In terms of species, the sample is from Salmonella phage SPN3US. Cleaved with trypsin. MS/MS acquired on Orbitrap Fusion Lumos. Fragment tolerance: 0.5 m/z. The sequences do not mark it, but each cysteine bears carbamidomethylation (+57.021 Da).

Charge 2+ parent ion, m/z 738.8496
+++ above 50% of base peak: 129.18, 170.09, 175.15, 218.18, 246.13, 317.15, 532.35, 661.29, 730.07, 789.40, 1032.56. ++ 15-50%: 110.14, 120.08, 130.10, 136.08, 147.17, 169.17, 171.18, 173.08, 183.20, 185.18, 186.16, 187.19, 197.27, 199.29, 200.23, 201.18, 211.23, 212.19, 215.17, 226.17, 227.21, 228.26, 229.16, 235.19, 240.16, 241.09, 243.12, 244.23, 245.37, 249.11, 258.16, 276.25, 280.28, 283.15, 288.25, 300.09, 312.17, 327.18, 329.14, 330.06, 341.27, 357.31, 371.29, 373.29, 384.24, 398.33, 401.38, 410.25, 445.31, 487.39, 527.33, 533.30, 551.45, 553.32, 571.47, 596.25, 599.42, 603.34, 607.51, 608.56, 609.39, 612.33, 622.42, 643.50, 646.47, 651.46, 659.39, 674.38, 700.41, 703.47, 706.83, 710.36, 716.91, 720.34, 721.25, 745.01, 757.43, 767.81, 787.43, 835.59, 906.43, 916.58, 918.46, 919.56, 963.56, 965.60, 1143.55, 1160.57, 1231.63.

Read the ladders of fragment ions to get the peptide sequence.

A neutral mass of 1475.685 Da follows from the precursor at m/z 738.8496 with charge 2+.

Series: y; read from: C-terminus; start: water plus a proton (19.018):
y1 175.15: +156.13 = R
y2 288.25: +113.10 = L/I
y3 401.38: +113.13 = L/I
y4 532.35: +130.97 = M
y5 661.29: +128.94 = E
y6 789.40: +128.11 = K/Q
y7 918.46: +129.06 = E
y8 1032.56: +114.10 = N
y9 1160.57: +128.01 = K/Q
y10 1231.63: +71.06 = A
What remains between the final y ion and the whole peptide (MH+)? 245.06 = a gap, perhaps M + N

b-ion ladder, read starting at the N-terminus, from a single proton (1.007):
b2 246.13: +245.12 = a gap, perhaps M + N
b3 317.15: +71.02 = A
b4 445.31: +128.16 = K/Q

Putting the steps together: [245.12]A(K/Q)NE(K/Q)EMLLR. This is not a full sequence. Read L as L or I.

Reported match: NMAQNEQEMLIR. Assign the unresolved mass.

245.12: NM, 245.083 by calculation
Peptide mass: 1475.686 Da (calculated).

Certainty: 0.99
Peak labels: y1 +R at 175.15, y2 +I at 288.25, y3 +L at 401.38, y4 +M at 532.35, y5 +E at 661.29, y6 +Q at 789.40, y7 +E at 918.46, y8 +N at 1032.56, y9 +Q at 1160.57, y10 +A at 1231.63, b2 +NM at 246.13, b3 +A at 317.15, b4 +Q at 445.31, y3-NH3 at 384.24, y9-NH3 at 1143.55, b2-NH3 at 229.16, b3-NH3 at 300.09, a2 at 218.18, precursor-H2O++ at 730.07, y7 iso1 at 919.56